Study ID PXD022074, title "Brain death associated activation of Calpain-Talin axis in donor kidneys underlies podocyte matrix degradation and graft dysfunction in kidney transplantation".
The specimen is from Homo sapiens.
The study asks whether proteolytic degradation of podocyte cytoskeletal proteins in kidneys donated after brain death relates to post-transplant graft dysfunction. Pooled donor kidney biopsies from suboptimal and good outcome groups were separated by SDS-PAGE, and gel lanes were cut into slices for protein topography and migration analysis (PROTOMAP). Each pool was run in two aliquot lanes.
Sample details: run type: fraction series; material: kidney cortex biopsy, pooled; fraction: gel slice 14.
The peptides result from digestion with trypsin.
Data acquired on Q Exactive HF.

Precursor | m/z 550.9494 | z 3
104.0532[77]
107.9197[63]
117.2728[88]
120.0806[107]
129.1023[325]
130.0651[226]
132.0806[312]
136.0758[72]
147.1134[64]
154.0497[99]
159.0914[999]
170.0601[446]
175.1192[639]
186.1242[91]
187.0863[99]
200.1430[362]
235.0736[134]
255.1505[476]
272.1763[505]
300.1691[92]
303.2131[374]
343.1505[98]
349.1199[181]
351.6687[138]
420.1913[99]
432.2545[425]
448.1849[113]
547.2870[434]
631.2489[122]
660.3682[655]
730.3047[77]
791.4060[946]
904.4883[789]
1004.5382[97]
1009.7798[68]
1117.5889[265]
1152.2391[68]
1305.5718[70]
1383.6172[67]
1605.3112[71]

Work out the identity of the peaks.
175.1192 [y1+ +R]; 303.2131 [y2+ +K]; 432.2545 [y3+ +E]; 547.2870 [y4+ +D]; 660.3682 [y5+ +L]; 791.4060 [y6+ +M]; 904.4883 [y7+ +L]; 1117.5889 [y9+ +NV]; 300.1691 [b2+ +WL]; 631.2489 [b5-NH3+]; 272.1763 [a2+]; 235.0736 [int. SM[Oxidation]]; 448.1849 [int. SM[Oxidation]NV]; 104.0532 [Imm-M]; 159.0914 [Imm-W]

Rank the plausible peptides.
1. WLSM[Oxidation]NVLMLDEKR	0.99